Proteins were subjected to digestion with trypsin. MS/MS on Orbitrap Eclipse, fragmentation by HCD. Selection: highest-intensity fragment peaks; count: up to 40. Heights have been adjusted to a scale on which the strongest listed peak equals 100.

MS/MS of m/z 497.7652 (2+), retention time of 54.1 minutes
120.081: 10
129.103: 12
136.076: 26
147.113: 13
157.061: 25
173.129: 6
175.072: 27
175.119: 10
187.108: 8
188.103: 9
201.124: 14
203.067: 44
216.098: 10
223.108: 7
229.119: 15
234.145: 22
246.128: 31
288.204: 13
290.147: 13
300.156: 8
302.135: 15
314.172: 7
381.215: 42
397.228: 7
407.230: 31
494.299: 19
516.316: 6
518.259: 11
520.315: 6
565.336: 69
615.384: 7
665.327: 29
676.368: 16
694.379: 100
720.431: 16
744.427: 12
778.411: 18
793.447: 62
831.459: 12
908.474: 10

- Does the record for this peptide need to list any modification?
  Nope.

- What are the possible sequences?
  YSEVLDLR, 0.99

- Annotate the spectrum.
  Imm-Y (136.08), y1 (175.12), a2 (223.11), y2 (288.20), y7-H2O²⁺ (407.23), y4 (516.32), y5 (615.38), y6 (744.43), y7 (831.46)

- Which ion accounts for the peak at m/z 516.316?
  At m/z 516.316 the ion is y4, which denotes the last 4 residues (LDLR), charge 1+.

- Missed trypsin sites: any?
  No site was missed.

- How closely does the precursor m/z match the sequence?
  From the calculated m/z, 497.7638, an error of +2.7 ppm follows.